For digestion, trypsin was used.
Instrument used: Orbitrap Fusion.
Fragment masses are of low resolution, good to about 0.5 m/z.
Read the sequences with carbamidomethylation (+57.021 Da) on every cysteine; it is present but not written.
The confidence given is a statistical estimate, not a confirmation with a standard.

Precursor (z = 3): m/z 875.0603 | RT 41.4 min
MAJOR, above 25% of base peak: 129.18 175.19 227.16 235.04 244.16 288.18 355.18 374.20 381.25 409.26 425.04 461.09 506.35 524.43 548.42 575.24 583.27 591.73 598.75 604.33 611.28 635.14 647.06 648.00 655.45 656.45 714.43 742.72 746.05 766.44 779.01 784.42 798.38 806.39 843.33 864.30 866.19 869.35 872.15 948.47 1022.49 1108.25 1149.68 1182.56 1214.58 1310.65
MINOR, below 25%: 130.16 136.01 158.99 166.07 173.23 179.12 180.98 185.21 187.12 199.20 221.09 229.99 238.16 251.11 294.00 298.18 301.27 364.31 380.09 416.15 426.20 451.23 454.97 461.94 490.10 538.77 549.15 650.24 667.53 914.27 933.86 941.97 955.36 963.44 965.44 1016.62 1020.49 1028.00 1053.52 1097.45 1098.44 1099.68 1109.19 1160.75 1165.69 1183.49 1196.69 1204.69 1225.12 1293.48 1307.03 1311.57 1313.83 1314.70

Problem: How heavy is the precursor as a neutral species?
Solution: Neutral mass: 2622.159 Da; formula: (m/z − 1.00728) × 3.

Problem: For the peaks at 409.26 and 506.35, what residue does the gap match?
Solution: Here the gap is 97.09, a match for proline (P) with its residue mass of 97.05.

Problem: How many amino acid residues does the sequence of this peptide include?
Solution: 23 residues in total.

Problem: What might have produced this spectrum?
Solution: TGIHPEYVDTTVQCGCGHSFTTR
Match confidence: near certain, 99%

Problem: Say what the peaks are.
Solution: 136.01 is imm Y | 175.19 is y1+ | 244.16 is a3+ | 409.26 is b4+ | 506.35 is b5+ | 524.43 is y4+ | 611.28 is y5+ | 798.38 is b7+ | 806.39 is y14++ | 864.30 is y15++ | 869.35 is precursor-H2O+++ | 965.44 is y8+ | 1022.49 is y9+ | 1108.25 is y19++ | 1165.69 is b21-H2O++ | 1182.56 is y10+ | 1183.49 is y10+ iso1 | 1214.58 is b11+ | 1225.12 is b22++ | 1310.65 is y11+ | 1311.57 is y11+ iso1 | 1313.83 is b12+ | 1314.70 is b12+ iso1